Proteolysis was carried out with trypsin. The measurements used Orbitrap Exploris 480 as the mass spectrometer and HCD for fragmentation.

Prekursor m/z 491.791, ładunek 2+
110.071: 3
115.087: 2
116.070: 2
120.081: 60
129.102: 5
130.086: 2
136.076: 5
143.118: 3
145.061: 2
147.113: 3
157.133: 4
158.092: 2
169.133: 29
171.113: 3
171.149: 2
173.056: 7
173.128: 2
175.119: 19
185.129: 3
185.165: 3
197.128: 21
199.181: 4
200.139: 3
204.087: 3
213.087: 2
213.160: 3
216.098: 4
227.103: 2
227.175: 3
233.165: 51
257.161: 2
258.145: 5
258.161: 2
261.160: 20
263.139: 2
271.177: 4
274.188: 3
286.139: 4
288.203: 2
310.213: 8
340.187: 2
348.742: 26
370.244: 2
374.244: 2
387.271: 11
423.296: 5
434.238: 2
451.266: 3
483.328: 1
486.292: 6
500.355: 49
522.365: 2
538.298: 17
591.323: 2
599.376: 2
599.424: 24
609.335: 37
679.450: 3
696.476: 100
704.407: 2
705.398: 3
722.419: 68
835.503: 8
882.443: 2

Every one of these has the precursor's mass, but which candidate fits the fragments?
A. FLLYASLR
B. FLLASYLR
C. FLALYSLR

B: FLLASYLR.

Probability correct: 0.99
Fragment matches:
  722.419 y(6)
  120.081 immonium F
  233.165 a(2)
  609.335 y(5)
  261.160 b(2)
  175.119 y(1)
  538.298 y(4)
  835.503 y(7)
  136.076 immonium Y
  199.181 int. LL-CO
  157.133 int. LA-CO
  271.177 y(2)-NH3
  227.175 int. LL
  185.129 int. LA
  451.266 y(3)
  705.398 y(6)-NH3
  158.092 y(1)-NH3
  374.244 b(3)
  288.203 y(2)
  434.238 y(3)-NH3
  591.323 y(5)-H2O
  704.407 y(6)-H2O